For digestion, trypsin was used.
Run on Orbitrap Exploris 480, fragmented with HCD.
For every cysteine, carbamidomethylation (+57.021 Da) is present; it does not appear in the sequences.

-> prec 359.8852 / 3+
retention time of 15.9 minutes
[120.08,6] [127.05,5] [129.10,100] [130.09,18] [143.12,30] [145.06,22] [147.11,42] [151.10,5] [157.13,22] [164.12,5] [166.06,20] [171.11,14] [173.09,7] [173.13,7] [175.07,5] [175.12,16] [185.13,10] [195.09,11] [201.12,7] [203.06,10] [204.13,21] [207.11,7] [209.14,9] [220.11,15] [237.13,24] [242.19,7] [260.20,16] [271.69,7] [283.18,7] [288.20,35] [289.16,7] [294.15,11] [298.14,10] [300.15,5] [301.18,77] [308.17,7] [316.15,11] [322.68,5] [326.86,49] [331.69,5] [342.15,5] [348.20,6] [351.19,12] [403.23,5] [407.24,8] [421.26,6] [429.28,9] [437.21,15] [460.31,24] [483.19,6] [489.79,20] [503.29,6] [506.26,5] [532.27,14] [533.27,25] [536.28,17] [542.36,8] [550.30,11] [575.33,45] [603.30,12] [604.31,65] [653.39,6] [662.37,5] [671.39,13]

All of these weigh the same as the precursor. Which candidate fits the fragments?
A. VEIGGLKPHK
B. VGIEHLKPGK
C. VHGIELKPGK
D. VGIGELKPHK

C, sequence VHGIELKPGK. Count of matched b and y ions: 2 for A, 9 for B, 13 for C and 2 for D.

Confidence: near certain
Peak labels:
129.10,y1-H2O
130.09,y1-NH3
147.11,y1
151.10,y3^2
204.13,y2
209.14,a2
237.13,b2
271.69,y5^2
283.18,y3-H2O
294.15,b3
300.15,int GIE
301.18,y3
308.17,int HGI
326.86,y9^3
407.24,b4
421.26,y8^2
429.28,y4
437.21,int HGIE
489.79,y9^2
536.28,b5
542.36,y5
653.39,y6-H2O
671.39,y6